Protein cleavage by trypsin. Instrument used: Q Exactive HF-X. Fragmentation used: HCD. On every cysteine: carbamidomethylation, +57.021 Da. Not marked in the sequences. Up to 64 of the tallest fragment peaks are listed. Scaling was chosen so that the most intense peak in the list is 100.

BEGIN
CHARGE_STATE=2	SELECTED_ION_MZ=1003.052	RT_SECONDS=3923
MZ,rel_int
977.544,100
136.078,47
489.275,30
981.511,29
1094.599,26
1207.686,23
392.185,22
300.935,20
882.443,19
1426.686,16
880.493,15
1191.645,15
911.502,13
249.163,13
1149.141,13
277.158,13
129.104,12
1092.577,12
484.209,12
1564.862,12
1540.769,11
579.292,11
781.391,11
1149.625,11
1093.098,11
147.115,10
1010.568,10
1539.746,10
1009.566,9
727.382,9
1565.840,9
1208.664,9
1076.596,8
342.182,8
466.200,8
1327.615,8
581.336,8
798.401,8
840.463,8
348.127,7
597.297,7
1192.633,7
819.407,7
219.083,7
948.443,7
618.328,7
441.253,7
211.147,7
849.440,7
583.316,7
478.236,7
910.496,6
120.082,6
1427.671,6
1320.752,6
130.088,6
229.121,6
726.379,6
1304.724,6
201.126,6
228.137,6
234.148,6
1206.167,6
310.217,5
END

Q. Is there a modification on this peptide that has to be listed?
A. No, none.

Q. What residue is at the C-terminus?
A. R = arginine.

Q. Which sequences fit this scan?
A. AGVNVDELLIVTYTEAAAR
Match confidence: firm
Close rivals: nothing close

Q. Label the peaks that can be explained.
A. {"imm. Y": 136.078, "y(9)": 981.511, "y(10)": 1094.599, "y(11)": 1207.686, "y(8)": 882.443, "b(9)": 911.502, "y(7)": 781.391, "y(10)-H2O": 1076.596, "b(4)": 342.182, "b(8)": 798.401, "y(6)": 618.328, "b(5)": 441.253, "b(3)": 228.137}